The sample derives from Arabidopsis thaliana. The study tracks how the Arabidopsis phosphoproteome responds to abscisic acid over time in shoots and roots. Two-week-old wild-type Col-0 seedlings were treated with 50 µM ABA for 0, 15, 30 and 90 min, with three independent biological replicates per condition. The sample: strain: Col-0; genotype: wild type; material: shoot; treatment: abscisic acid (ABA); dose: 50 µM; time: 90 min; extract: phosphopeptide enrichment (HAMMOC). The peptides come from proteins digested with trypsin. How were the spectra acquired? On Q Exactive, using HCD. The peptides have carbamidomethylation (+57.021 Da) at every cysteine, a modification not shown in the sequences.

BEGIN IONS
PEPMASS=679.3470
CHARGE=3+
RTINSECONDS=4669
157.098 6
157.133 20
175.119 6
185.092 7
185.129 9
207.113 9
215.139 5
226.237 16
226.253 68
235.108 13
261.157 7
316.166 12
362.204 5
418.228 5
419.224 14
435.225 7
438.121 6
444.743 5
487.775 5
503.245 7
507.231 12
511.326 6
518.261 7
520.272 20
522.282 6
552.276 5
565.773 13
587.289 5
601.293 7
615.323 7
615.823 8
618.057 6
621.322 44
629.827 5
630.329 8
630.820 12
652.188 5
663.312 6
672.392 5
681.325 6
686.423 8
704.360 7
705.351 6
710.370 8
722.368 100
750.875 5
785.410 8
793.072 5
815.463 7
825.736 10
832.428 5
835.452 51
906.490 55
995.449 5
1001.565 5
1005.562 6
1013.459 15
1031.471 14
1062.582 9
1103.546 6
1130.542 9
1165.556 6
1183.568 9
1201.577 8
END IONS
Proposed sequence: FSVTTYSSTGVAITTTGTNK
How sure: 0.99
Share of listed intensity explained: 63%; Observed mass: 2035.019 Da
Peak labels:
261.157 → y2 +NK
362.204 → y3 +T
419.224 → y4 +G
520.272 → y5 +T
621.322 → y6 +T
722.368 → y7 +T
835.452 → y8 +I
418.228 → y8^2
906.490 → y9 +A
1005.562 → y10 +V
1062.582 → y11 +G
750.875 → y15^2
235.108 → b2 +FS
435.225 → b4 +VT
1031.471 → b10
1130.542 → b11 +V
1201.577 → b12 +A
503.245 → y5-17
704.360 → y7-18
705.351 → y7-17
444.743 → y9-18^2
316.166 → b3-18
518.261 → b5-18
681.325 → b6-18
1013.459 → b10-18
1183.568 → b12-18
207.113 → a2
157.098 → int(GV)
157.133 → int(AI-28)
185.129 → int(AI)
215.139 → int(IT)